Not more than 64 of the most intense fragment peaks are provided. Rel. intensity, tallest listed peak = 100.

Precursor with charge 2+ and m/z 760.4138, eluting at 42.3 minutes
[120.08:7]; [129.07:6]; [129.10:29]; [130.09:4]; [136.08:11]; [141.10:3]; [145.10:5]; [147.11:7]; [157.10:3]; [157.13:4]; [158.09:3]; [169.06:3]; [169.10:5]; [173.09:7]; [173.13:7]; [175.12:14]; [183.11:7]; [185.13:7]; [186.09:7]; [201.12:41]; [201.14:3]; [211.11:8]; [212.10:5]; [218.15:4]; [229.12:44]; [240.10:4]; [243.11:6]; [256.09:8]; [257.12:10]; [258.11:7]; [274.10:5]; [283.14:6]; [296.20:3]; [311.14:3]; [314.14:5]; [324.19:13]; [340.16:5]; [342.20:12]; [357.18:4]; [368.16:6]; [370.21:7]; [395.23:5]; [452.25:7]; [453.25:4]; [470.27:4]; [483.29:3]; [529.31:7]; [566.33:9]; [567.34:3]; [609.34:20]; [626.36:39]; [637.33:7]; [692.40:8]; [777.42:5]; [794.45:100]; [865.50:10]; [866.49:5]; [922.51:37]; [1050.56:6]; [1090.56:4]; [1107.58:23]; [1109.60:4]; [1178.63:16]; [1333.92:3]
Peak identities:
- 129.07: internal AG
- 141.10: internal AP-CO
- 157.13: internal IA-CO
- 158.09: y1-NH3
- 169.10: internal AP
- 175.12: y1
- 185.13: internal IA
- 186.09: internal GQ
- 201.12: a2
- 211.11: b2-H2O
- 229.12: b2
- 243.11: internal GQG
- 257.12: internal AGQ
- 314.14: internal AGQG
- 324.19: b3-H2O
- 342.20: b3
- 370.21: internal IAGQ
- 395.23: b4-H2O
- 452.25: b5-H2O
- 453.25: y10-NH3^2+
- 470.27: b5
- 529.31: y5
- 609.34: y6-NH3
- 626.36: y6
- 637.33: b7-H2O
- 777.42: y8-NH3
- 794.45: y8
- 865.50: y9
- 922.51: y10
- 1050.56: y11
- 1090.56: y12-NH3
- 1107.58: y12
- 1178.63: y13
Interpretation: EVIAGQGAPAPPSGLR
Assignment confidence: 99%
PTMs: none; Elemental formula: C66H110N20O21; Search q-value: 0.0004; Observed mass: 1518.813 Da

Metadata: Sample conditions: material: conidial surface peptides (trypsin shaving); medium: potato dextrose agar. Protein cleavage by trypsin. Data acquired on Q Exactive HF.